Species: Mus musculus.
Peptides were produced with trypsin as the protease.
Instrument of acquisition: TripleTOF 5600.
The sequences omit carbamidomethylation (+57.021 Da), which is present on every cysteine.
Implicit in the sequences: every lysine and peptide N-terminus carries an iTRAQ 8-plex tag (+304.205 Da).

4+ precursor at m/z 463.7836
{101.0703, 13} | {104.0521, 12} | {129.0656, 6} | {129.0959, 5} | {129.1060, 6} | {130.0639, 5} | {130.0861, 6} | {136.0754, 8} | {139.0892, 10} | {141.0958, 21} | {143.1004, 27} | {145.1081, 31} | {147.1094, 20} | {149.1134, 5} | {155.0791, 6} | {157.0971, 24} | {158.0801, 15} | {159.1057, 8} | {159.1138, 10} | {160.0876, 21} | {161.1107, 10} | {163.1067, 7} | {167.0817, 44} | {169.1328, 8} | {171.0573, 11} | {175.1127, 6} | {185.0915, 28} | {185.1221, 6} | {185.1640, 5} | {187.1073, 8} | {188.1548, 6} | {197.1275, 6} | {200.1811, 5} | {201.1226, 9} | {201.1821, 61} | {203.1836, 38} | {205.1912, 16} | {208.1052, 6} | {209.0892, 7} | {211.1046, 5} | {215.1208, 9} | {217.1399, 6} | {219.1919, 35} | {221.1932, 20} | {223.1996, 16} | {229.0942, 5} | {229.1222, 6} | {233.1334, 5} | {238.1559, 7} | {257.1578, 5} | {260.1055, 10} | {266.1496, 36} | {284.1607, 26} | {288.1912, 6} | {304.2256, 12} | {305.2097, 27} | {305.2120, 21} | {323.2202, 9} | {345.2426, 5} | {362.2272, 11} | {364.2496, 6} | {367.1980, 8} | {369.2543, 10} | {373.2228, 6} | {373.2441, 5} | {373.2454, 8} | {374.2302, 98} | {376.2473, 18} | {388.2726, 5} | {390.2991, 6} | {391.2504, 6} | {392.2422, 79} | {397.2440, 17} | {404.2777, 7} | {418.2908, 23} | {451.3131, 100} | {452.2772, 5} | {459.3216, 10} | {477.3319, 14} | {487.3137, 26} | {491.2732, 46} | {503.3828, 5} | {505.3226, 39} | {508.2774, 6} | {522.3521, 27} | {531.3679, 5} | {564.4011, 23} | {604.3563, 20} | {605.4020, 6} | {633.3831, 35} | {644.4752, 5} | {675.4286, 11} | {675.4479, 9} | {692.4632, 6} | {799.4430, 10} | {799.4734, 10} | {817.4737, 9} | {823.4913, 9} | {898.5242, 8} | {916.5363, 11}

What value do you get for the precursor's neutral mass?
It comes to 1851.105 Da, via (m/z − 1.00728) × 4.

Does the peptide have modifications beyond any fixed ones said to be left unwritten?
No reportable modification.

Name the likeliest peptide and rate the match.
SLQPSVLMQLK
Confidence: very strong, 99%

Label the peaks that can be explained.
451.3131 is y1 | 564.4011 is y2 | 692.4632 is y3 | 823.4913 is y4 | 392.2422 is b1 | 505.3226 is b2 | 633.3831 is b3 | 817.4737 is b5 | 916.5363 is b6 | 675.4286 is y3-NH3 | 487.3137 is b2-H2O | 799.4734 is b5-H2O | 898.5242 is b6-H2O | 364.2496 is a1 | 477.3319 is a2 | 605.4020 is a3 | 266.1496 is PSV-H2O internal | 284.1607 is PSV internal | 397.2440 is PSVL internal | 101.0703 is immonium Q | 104.0521 is immonium M | 305.2097 is intact tag

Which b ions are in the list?
b1, b2, b3, b5 and b6.

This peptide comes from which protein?
COMM domain-containing protein 5 (Commd5, Q8R395), residues 171 to 181.

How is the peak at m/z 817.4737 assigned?
Assignment for m/z 817.4737: b5, i.e. the first 5 residues (SLQPS), charge 1+.